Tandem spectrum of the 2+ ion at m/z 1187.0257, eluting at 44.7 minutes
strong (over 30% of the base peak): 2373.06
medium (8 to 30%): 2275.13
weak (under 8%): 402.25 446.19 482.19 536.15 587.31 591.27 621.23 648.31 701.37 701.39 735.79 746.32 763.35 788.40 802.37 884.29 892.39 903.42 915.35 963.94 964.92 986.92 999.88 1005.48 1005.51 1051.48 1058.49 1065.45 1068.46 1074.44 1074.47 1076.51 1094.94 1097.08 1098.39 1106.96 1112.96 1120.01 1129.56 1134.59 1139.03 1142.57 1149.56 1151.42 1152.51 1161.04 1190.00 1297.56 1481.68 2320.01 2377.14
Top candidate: LISDC[Carbamidomethyl]SSEIASC[Carbamidomethyl]FDSPSDNLR
Confidence: strong
Mods: carbamidomethylation on C5 and carbamidomethylation on C12
Error: +4.6 ppm
Explained intensity: 61%
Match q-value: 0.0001
Order not shown by the fragments: L1-S7, S11-F13, P16-D18, N19-R21
Fragment annotation:
m/z 402.25: y3
m/z 701.37: y6
m/z 788.40: y7
m/z 903.42: y8
m/z 1297.56: y11
m/z 1481.68: y13
m/z 763.35: b7
m/z 892.39: b8
m/z 1005.48: b9
m/z 1076.51: b10
m/z 1065.45: y19-NH3^2
m/z 1058.49: b10-H2O
m/z 2373.06: precursor

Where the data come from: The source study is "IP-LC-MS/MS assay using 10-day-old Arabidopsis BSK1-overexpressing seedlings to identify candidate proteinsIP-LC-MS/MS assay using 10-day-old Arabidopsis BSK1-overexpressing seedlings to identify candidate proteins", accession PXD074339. organism=Arabidopsis thaliana. Recorded for this sample: material: seedlings; time: 10 days; extract: anti-GFP immunoprecipitation. Cleaved with trypsin. Run on timsTOF Pro, fragmented with CID.